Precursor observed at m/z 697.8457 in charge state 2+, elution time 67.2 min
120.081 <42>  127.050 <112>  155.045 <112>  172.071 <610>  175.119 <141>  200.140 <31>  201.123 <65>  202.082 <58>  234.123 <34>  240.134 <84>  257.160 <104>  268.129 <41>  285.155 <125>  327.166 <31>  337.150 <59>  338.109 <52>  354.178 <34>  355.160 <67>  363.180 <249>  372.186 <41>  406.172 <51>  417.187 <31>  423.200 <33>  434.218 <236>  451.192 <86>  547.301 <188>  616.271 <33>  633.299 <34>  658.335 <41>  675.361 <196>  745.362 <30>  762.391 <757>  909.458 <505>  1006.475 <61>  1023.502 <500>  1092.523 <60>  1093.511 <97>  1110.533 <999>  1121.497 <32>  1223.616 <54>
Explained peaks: 175.12 is y1 +R, 363.18 is y3 +GM, 434.22 is y4 +A, 547.30 is y5 +L, 675.36 is y6 +Q, 762.39 is y7 +S, 909.46 is y8 +F, 1023.50 is y9 +N, 1110.53 is y10 +S, 1223.62 is y11 +I, 172.07 is b2 +GN, 285.16 is b3 +I, 372.19 is b4 +S, 633.30 is b6 +NF, 417.19 is y4-NH3, 658.34 is y6-NH3, 745.36 is y7-NH3, 1006.48 is y9-NH3, 1092.52 is y10-H2O, 1093.51 is y10-NH3, 155.05 is b2-NH3, 268.13 is b3-NH3, 354.18 is b4-H2O, 355.16 is b4-NH3, 616.27 is b6-NH3, 257.16 is a3, 201.12 is int IS, 202.08 is int SN, 120.08 is immonium F
Possible sequences:
1) GNISNFSQLAGMR	0.99
Modifications: none | Precursor error: -0.3 ppm | Share of listed intensity explained: 90% | Bond coverage: 10 of 12 | Species: Streptococcus mutans | Precursor neutral mass: 1393.677 Da | Order taken from the database: G1-N2, G11-M12

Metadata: Sampled organism(s): Streptococcus mutans serotype C. The sample: material: cytoplasmic membrane; medium: Terleckyj defined medium; genotype: wild type. The protein sample was treated with trypsin for digestion. Data acquired on Q Exactive HF.